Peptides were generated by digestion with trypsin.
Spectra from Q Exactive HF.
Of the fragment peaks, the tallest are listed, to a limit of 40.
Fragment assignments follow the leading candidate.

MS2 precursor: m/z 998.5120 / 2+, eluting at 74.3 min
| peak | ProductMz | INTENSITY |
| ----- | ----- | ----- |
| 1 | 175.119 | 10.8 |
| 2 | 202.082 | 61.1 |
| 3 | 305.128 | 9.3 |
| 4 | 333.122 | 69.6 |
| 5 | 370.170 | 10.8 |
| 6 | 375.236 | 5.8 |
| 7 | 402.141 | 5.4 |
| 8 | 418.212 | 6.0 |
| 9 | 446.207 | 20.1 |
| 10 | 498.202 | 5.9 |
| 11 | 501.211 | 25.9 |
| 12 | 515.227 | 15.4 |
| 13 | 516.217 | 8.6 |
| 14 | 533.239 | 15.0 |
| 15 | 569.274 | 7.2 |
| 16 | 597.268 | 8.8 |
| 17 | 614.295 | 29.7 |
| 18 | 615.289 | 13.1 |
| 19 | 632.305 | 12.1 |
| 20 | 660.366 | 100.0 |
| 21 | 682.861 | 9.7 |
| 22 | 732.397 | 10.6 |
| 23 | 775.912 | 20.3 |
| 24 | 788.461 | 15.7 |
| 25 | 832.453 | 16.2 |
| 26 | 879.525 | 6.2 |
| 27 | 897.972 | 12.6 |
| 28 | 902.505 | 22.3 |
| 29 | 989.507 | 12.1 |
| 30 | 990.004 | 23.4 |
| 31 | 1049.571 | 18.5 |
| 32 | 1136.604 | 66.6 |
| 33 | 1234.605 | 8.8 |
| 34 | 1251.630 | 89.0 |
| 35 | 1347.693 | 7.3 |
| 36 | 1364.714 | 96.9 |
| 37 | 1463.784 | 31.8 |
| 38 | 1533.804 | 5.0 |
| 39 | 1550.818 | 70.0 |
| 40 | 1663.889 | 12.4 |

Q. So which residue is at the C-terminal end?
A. R = arginine.

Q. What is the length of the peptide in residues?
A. Residues: 18.

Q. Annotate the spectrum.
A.
y1 +R	175.119
y3 +SL	375.236
y6 +PST	660.366
y7 +K	788.461
y8 +N	902.505
y9 +F	1049.571
y10 +S	1136.604
y11 +D	1251.630
y12 +I	1364.714
y12^2	682.861
y13 +V	1463.784
y13^2	732.397
y14 +S	1550.818
y14^2	775.912
y15 +L	1663.889
y15^2	832.453
y16^2 +M	897.972
b2 +SN	202.082
b3 +M	333.122
b4 +L	446.207
b5 +S	533.239
b6 +V	632.305
y11-NH3	1234.605
y12-NH3	1347.693
b5-H2O	515.227
b5-NH3	516.217
b6-H2O	614.295
a3	305.128
a4	418.212
prec-H2O^2	989.507
prec-NH3^2	990.004

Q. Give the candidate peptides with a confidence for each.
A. SNMLSVIDSFNKPSTSLR (prob. 0.99)

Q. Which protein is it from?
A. Uncharacterized protein (A0A7M7Q3P4), residues 1220 to 1237.

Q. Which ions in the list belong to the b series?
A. b2, b3, b4, b5 and b6.

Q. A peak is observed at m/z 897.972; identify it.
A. The peak at m/z 897.972 is y16^2: the last 16 residues (MLSVIDSFNKPSTSLR), charge 2+.